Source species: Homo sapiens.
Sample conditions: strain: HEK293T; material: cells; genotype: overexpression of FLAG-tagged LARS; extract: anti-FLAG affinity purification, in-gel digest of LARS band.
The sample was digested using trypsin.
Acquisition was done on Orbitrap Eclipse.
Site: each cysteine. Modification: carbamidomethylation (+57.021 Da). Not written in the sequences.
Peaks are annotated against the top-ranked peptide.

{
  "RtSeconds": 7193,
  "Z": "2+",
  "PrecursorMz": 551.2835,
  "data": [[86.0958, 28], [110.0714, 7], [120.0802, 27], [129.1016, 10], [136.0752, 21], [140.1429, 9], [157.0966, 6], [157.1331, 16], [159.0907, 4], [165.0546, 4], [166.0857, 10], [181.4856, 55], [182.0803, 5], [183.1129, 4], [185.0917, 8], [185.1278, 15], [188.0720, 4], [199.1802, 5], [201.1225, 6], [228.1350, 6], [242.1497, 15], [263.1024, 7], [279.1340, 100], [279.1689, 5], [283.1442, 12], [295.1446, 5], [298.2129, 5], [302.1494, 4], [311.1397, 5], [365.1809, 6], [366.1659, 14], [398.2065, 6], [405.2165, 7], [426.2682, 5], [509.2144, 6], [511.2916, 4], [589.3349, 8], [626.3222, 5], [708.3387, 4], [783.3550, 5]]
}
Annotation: y1 +Y (182.08); y2 +P (279.13); y3 +S (366.17); b2 +AL (185.13); b3 +I (298.21); b4 +Q (426.27); b5 +Y (589.33); a2 (157.13); int(SP-CO) (157.10); int(SP) (185.09); int(IQ) (242.15); int(YF-CO) (283.14); int(YF) (311.14); int(IQY) (405.22); imm(L/I) (86.10); imm(F) (120.08); imm(Y) (136.08)
Interpretation: ALIQYFSPY, 99%
PTMs: none; Formula: C55H76N10O14; Precursor mass error: -1.6 ppm; Intensity explained: 62%; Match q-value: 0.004; From protein: COP9 signalosome complex subunit 1 (GPS1, Q13098); Location: 373-381; Taxon: Homo sapiens; Observed mass: 1100.552 Da; Specificity: one end was not made by the enzyme; Order not fixed by the main ion series: A1-L2